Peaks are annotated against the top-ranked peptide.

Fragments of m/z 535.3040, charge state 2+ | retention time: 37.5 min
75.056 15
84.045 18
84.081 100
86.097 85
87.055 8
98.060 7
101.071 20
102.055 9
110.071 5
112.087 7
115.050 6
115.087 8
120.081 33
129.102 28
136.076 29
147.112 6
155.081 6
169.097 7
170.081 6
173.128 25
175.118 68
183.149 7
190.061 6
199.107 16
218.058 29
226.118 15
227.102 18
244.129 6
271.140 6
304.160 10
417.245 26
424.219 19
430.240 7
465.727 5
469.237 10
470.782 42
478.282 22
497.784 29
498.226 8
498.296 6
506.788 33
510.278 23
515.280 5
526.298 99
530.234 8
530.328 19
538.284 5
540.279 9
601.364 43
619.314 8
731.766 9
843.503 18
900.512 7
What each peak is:
ion	m/z
y(1)	175.12
y(2)	304.16
y(3)	417.25
y(4)	530.33
y(6)	843.50
y(7)²⁺	470.78
b(2)	227.10
b(4)	540.28
a(1)	102.06
a(2)	199.11
prec-H2O²⁺	526.30
imm(E-H2O)	84.05
imm(L/I)	86.10
imm(R-NH3)	112.09
Rank 1: EPAK[GG]IIER
Conf.: 0.80
Runners-up: EPK[GG]AIIER [0.15]
These differ by one swap of neighbours.

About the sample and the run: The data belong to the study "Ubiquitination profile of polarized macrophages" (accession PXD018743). Species of origin: Mus musculus. The digest was prepared with trypsin. Instrument used: Q Exactive. Fragmentation used: HCD.